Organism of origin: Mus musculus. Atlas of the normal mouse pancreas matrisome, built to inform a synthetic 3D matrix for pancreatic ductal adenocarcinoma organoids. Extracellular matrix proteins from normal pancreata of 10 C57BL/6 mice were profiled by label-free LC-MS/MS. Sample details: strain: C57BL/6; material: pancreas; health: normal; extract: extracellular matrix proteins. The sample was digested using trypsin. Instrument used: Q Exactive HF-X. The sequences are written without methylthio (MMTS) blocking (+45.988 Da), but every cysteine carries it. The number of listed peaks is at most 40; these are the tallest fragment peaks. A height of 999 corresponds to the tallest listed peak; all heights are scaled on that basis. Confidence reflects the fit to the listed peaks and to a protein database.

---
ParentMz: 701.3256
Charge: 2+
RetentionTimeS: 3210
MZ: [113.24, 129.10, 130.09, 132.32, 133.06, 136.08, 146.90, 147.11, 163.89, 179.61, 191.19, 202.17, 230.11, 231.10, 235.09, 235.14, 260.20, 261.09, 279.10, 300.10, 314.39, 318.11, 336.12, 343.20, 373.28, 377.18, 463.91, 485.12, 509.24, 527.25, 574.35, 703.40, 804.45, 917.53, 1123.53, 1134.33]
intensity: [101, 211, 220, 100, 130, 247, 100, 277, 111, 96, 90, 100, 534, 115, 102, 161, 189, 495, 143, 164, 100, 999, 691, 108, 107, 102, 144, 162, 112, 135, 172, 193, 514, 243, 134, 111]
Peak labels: 129.10 (y(1)-H2O+), 130.09 (y(1)-NH3+), 136.08 (imm(Y)), 147.11 (y(1)+), 231.10 (int(TE)), 260.20 (y(2)+), 261.09 (b(2)-H2O+), 279.10 (b(2)+), 318.11 (b(3)-H2O+), 336.12 (b(3)+), 343.20 (y(6)-H2O++), 373.28 (y(3)+), 485.12 (b(4)+), 574.35 (y(5)+), 703.40 (y(6)+), 804.45 (y(7)+), 917.53 (y(8)+)
Suggested sequence: [+27.9949]-YSGCLTESNLIK, probability 0.90
Mods: formylation on the N-terminus
Calculated monoisotopic mass: 1400.6316 Da
Mass error: +3.6 ppm
Share of listed intensity explained: 66%
Cleavages seen: 9 of 11
Order not shown by the fragments: Y1-S2, S8-N9